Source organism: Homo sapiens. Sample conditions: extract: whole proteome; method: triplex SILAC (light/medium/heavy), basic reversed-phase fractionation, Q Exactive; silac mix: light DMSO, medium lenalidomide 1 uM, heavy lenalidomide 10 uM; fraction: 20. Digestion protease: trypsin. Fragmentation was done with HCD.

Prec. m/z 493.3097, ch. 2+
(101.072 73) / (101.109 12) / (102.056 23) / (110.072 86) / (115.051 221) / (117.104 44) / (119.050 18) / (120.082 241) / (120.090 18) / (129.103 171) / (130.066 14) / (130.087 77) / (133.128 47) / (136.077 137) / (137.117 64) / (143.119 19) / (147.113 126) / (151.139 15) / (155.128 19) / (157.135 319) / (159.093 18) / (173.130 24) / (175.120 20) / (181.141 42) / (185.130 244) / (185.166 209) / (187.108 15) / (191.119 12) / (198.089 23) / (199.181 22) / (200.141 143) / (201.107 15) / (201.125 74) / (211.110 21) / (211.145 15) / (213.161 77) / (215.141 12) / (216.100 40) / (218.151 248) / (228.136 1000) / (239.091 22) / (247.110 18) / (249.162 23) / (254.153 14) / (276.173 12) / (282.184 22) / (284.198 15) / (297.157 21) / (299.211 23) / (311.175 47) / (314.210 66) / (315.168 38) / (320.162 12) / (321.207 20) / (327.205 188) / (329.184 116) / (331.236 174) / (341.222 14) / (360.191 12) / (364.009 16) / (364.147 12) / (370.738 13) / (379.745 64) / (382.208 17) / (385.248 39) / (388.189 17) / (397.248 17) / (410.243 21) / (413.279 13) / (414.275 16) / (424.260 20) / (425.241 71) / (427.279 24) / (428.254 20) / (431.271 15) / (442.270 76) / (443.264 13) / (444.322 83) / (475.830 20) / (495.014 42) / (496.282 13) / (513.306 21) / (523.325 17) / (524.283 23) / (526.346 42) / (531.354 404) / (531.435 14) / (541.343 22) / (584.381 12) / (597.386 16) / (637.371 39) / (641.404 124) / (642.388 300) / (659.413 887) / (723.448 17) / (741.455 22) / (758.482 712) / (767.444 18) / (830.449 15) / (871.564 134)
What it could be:
#1 (carb)-ALVQSLLAK, probability 0.99
PTMs: carbamylation on the N-terminus
Error: +8.2 ppm
Intensity explained: 81%
Order taken from the database: none
Interpreted peaks: 147.11 [y_1 +K], 218.15 [y_2 +A], 331.24 [y_3 +L], 444.32 [y_4 +L], 531.35 [y_5 +S], 659.41 [y_6 +Q], 758.48 [y_7 +V], 379.75 [y_7++], 871.56 [y_8 +L], 115.05 [b_1 +(carb)-A], 228.14 [b_2 +L], 327.21 [b_3 +V], 129.10 [y_1-H2O], 130.09 [y_1-NH3], 201.13 [y_2-NH3], 314.21 [y_3-NH3], 641.40 [y_6-H2O], 642.39 [y_6-NH3], 321.21 [y_6-H2O++], 741.46 [y_7-NH3], 370.74 [y_7-H2O++], 427.28 [y_8-H2O++], 524.28 [b_5-H2O], 637.37 [b_6-H2O], 200.14 [a_2], 299.21 [a_3], 157.14 [LA-CO internal], 185.13 [LA internal], 185.17 [LV-CO internal], 198.09 [QS-H2O internal], 213.16 [LV internal], 216.10 [QS internal], 297.16 [VQS-H2O internal], 311.18 [QSL-H2O internal], 315.17 [VQS internal], 329.18 [QSL internal], 341.22 [LVQ internal], 385.25 [SLLA internal], 428.25 [LVQS internal], 442.27 [QSLL internal], 101.07 [immonium Q], 101.11 [immonium K]